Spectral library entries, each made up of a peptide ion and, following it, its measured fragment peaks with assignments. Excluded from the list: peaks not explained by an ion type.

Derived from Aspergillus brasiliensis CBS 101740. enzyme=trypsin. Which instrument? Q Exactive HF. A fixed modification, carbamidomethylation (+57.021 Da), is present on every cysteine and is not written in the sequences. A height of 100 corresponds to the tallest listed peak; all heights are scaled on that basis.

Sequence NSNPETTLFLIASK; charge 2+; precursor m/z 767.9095
174.09: 22 <a2+>
185.05: 30 <b2-NH3+>
199.11: 21 <internal PE-CO>
202.08: 100 <b2+>
212.10: 13 <internal NP>
227.10: 30 <internal PE>
234.14: 20 <y2+>
298.12: 15 <b3-H2O+>
305.18: 29 <y3+>
316.12: 21 <b3+>
328.15: 19 <internal PET>
418.27: 23 <y4+>
531.35: 20 <y5+>
601.34: 20 <y11-H2O++>
610.35: 27 <y11++>
678.41: 23 <y6+>
689.35: 12 <internal PETTLF>
892.55: 24 <y8+>
993.59: 34 <y9+>
1219.68: 95 <y11+>
How sure: almost certain

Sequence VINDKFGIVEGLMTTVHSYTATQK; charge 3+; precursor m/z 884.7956
185.16: 82 <a2+>
201.12: 43 <internal TV>
213.16: 56 <b2+>
229.12: 16 <internal VE>
230.08: 12 <internal ND>
244.13: 9 <internal DK>
258.15: 19 <y2-NH3+>
275.17: 11 <y2+>
286.14: 11 <internal VEG>
318.18: 13 <internal FGI>
327.20: 22 <b3+>
343.16: 12 <internal IND>
358.17: 25 <internal NDK>
376.22: 24 <y3+>
442.22: 18 <b4+>
447.25: 11 <y4+>
468.23: 38 <y8++>
548.30: 29 <y5+>
586.81: 18 <b11++>
618.81: 20 <y11++>
684.33: 16 <y12++>
699.38: 19 <b6-H2O+>
711.36: 31 <y6+>
717.39: 35 <b6+>
769.39: 13 <y14++>
774.41: 18 <b7+>
798.40: 63 <y7+>
851.77: 12 <y23+++>
887.50: 32 <b8+>
917.45: 13 <y8-H2O+>
935.46: 100 <y8+>
968.50: 30 <y18++>
1033.01: 10 <y19-H2O++>
1034.52: 34 <y9+>
1042.03: 33 <y19++>
1095.04: 12 <b20-NH3++>
1135.57: 41 <y10+>
1172.63: 36 <b11+>
1219.59: 14 <y11-NH3+>
1220.60: 27 <y22++>
1236.63: 51 <y11+>
1285.70: 24 <b12+>
1367.67: 50 <y12+>
1537.76: 24 <y14+>
1666.79: 16 <y15+>
How sure: almost certain